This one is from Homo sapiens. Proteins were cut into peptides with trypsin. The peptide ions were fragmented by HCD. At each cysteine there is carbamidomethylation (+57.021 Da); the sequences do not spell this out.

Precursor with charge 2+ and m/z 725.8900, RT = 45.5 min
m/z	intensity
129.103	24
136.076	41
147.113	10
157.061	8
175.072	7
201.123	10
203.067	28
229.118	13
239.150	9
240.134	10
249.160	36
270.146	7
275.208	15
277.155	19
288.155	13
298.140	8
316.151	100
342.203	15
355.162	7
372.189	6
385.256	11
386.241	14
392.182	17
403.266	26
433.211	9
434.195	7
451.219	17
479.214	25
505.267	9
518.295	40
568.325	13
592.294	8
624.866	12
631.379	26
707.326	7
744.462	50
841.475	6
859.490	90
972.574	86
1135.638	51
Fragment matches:
- y1-H2O, 129.103
- imm(Y), 136.076
- y1, 147.113
- a2, 175.072
- DL-CO internal, 201.123
- b2, 203.067
- DL internal, 229.118
- LY-CO internal, 249.160
- y2, 275.208
- LY internal, 277.155
- a3, 288.155
- b3-H2O, 298.140
- b3, 316.151
- LDL internal, 342.203
- N[+0.9840]QK internal, 372.189
- y3-H2O, 385.256
- y3-NH3, 386.241
- DLY internal, 392.182
- y3, 403.266
- a4, 451.219
- b4, 479.214
- DLYL internal, 505.267
- y4, 518.295
- y9^2, 568.325
- b5, 592.294
- y10^2, 624.866
- y5, 631.379
- b6, 707.326
- y6, 744.462
- y7-H2O, 841.475
- y7, 859.490
- y8, 972.574
- y9, 1135.638
Peptide: SDLYLDLIN[+0.9840]QKK
Estimated confidence: 90%
Mods: deamidation on N9
Explained intensity: 94%
Bond coverage: 10 of 11
Protein: Regulator of G-protein signaling 3 (RGS3, P49796)
Protein positions: 1182-1193
Organism: Homo sapiens
Precursor neutral mass: 1449.765 Da